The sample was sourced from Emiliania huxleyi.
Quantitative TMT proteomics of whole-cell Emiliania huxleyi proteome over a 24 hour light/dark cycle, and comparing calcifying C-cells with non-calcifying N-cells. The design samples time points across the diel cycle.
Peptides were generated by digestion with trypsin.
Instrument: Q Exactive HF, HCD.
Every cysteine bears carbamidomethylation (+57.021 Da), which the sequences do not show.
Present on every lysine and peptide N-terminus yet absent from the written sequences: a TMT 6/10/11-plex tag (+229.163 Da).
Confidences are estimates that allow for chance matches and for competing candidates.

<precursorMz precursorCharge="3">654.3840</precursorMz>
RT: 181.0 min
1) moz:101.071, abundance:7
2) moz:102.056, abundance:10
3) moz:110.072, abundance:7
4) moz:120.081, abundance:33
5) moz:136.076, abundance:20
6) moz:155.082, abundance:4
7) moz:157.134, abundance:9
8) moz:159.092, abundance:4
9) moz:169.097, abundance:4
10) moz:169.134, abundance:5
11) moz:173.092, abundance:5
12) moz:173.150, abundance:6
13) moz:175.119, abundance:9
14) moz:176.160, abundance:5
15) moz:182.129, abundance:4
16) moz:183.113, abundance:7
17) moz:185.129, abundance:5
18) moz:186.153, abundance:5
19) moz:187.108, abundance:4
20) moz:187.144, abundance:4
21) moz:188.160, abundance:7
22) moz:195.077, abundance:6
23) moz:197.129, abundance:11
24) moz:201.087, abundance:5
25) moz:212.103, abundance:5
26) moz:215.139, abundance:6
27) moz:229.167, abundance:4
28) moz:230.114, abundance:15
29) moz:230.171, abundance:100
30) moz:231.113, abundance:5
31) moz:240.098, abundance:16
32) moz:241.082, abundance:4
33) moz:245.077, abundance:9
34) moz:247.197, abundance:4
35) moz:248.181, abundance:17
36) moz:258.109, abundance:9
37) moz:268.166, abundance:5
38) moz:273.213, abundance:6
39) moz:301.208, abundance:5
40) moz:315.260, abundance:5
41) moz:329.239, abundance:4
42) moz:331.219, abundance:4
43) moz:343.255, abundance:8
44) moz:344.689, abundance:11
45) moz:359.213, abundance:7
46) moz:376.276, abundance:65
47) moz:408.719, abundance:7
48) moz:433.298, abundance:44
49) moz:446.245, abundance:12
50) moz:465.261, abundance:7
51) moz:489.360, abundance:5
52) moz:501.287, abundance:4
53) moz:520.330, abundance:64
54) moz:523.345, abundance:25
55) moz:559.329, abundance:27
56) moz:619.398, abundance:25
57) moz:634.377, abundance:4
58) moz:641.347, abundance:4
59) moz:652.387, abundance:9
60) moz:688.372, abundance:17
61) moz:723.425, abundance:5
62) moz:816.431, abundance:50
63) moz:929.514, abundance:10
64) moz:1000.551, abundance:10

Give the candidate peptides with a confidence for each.
ESIEQIALTQVSGK [99%]

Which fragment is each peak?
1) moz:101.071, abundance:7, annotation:imm. Q
2) moz:102.056, abundance:10, annotation:imm. E
3) moz:110.072, abundance:7, annotation:none
4) moz:120.081, abundance:33, annotation:none
5) moz:136.076, abundance:20, annotation:none
6) moz:155.082, abundance:4, annotation:none
7) moz:157.134, abundance:9, annotation:internal IA-CO
8) moz:159.092, abundance:4, annotation:none
9) moz:169.097, abundance:4, annotation:internal VS-H2O
10) moz:169.134, abundance:5, annotation:none
11) moz:173.092, abundance:5, annotation:none
12) moz:173.150, abundance:6, annotation:none
13) moz:175.119, abundance:9, annotation:none
14) moz:176.160, abundance:5, annotation:none
15) moz:182.129, abundance:4, annotation:none
16) moz:183.113, abundance:7, annotation:none
17) moz:185.129, abundance:5, annotation:internal IA
18) moz:186.153, abundance:5, annotation:none
19) moz:187.108, abundance:4, annotation:internal VS
20) moz:187.144, abundance:4, annotation:internal LT-CO
21) moz:188.160, abundance:7, annotation:none
22) moz:195.077, abundance:6, annotation:none
23) moz:197.129, abundance:11, annotation:internal LT-H2O
24) moz:201.087, abundance:5, annotation:none
25) moz:212.103, abundance:5, annotation:internal TQ-H2O
26) moz:215.139, abundance:6, annotation:internal LT
27) moz:229.167, abundance:4, annotation:none
28) moz:230.114, abundance:15, annotation:internal TQ
29) moz:230.171, abundance:100, annotation:whole tag
30) moz:231.113, abundance:5, annotation:none
31) moz:240.098, abundance:16, annotation:internal EQ-H2O
32) moz:241.082, abundance:4, annotation:none
33) moz:245.077, abundance:9, annotation:none
34) moz:247.197, abundance:4, annotation:none
35) moz:248.181, abundance:17, annotation:none
36) moz:258.109, abundance:9, annotation:internal EQ
37) moz:268.166, abundance:5, annotation:none
38) moz:273.213, abundance:6, annotation:none
39) moz:301.208, abundance:5, annotation:none
40) moz:315.260, abundance:5, annotation:none
41) moz:329.239, abundance:4, annotation:none
42) moz:331.219, abundance:4, annotation:a1
43) moz:343.255, abundance:8, annotation:none
44) moz:344.689, abundance:11, annotation:none
45) moz:359.213, abundance:7, annotation:b1
46) moz:376.276, abundance:65, annotation:y1
47) moz:408.719, abundance:7, annotation:none
48) moz:433.298, abundance:44, annotation:y2
49) moz:446.245, abundance:12, annotation:b2
50) moz:465.261, abundance:7, annotation:none
51) moz:489.360, abundance:5, annotation:none
52) moz:501.287, abundance:4, annotation:none
53) moz:520.330, abundance:64, annotation:y3
54) moz:523.345, abundance:25, annotation:none
55) moz:559.329, abundance:27, annotation:b3
56) moz:619.398, abundance:25, annotation:y4
57) moz:634.377, abundance:4, annotation:none
58) moz:641.347, abundance:4, annotation:none
59) moz:652.387, abundance:9, annotation:none
60) moz:688.372, abundance:17, annotation:b4
61) moz:723.425, abundance:5, annotation:none
62) moz:816.431, abundance:50, annotation:b5
63) moz:929.514, abundance:10, annotation:b6
64) moz:1000.551, abundance:10, annotation:b7

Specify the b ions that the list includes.
b1, b2, b3, b4, b5, b6 and b7.